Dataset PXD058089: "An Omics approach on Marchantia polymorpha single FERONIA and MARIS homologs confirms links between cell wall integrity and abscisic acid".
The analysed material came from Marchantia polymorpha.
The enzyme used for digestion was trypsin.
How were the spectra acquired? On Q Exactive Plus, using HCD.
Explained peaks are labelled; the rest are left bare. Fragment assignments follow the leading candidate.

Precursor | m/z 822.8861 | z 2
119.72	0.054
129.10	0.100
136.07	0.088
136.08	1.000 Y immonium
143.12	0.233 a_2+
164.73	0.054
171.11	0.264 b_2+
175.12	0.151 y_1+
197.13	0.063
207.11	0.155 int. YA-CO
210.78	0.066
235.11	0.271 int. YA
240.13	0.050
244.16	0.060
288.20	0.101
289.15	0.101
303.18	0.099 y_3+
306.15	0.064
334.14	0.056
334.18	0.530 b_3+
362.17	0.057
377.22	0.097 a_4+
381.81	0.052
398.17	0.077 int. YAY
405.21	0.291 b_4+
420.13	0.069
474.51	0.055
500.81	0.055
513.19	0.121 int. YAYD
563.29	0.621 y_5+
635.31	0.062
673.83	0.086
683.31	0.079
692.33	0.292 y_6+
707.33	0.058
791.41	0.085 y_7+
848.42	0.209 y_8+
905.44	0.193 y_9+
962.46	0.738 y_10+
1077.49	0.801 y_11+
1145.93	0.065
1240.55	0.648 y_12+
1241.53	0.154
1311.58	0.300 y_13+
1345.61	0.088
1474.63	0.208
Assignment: AVYAYDGGGVEPYGAR
Match probability: 0.99
Next best: -
Calculated monoisotopic mass: 1643.7580 Da
Share of listed intensity explained: 79%
Stretches of unproven order: A1-V2, P12-Y13, G14-A15